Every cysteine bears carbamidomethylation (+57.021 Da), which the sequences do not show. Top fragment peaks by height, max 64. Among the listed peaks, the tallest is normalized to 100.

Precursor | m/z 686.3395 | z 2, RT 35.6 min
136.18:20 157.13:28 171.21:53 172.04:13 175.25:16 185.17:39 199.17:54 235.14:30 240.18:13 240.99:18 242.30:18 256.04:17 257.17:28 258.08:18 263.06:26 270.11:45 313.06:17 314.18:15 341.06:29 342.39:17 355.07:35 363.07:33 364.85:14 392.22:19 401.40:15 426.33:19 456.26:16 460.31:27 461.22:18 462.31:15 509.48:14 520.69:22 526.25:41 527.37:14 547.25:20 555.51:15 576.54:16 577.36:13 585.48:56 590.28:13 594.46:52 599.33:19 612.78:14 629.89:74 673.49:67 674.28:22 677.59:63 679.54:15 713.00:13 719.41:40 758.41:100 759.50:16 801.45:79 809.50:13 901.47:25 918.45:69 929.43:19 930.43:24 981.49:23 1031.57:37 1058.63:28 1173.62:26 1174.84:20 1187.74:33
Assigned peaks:
Y immonium	136.18
a2 or y1-H2O	157.13
y1	175.25
b2	185.17
y3	363.07
y6^2	401.40
y4	526.25
y4+i	527.37
y9^2	594.46
y10^2	629.89
y5	673.49
precursor-H2O^2	677.59
y6	801.45
y7	929.43
y8	1058.63
y9	1187.74
Candidate peptides:
1. LAEEQKFYGMR - 0.99
PTMs: none; Chemical formula: C61H94N16O18S; Theoretical neutral mass: 1370.6653 Da; Bonds covered: 9 of 10; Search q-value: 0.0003; Taxon: Methylorubrum extorquens; Order not fixed by the main ion series: G9-M10

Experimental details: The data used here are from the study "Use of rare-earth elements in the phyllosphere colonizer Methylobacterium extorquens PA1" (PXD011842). The sample was sourced from Methylorubrum extorquens PA1. Experimental condition: strain: PA1; material: bacterial cells. Protease: trypsin. These are HCD spectra acquired on Orbitrap Fusion. Expect fragment mass errors of up to 0.5 m/z.